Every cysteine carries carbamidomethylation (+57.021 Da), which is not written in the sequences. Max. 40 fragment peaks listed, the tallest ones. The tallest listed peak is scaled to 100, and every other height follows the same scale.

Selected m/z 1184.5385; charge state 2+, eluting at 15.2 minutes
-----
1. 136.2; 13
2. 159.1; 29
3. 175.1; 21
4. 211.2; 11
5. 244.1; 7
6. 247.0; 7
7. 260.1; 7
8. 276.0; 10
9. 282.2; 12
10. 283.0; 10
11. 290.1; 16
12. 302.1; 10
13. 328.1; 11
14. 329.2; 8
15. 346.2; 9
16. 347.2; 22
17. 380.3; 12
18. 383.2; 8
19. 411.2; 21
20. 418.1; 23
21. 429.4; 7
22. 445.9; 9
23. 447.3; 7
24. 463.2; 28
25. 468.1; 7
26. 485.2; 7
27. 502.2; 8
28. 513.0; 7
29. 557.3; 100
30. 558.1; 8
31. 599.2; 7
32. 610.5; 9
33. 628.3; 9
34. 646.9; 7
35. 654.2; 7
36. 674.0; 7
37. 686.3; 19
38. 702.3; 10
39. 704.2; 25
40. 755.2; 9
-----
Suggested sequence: SGDWLLM(+15.99)DNVNFCNPSVLDR 90%
Mods: oxidation on M7
Chemical formula: C101H154N28O34S2
Precursor error: +0.0 ppm
Explained intensity: 26%
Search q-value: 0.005
Observed mass: 2367.062 Da
Residues whose order the peaks leave open: S1-D3, L5-N14, P15-S16, V17-L18
Fragment annotation: y1 at 175.1; y2 at 290.1; y4 at 502.2; y6 at 686.3; b3 at 260.1; b4 at 445.9; y4-NH3 at 485.2; b6-H2O at 654.2; a4 at 418.1; immonium W at 159.1

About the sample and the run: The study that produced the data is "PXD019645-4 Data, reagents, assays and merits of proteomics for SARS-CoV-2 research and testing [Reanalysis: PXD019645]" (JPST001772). Digestion of the proteins employed trypsin. These spectra were measured on Orbitrap Fusion Lumos. Fragment masses are of low resolution, good to about 0.5 m/z.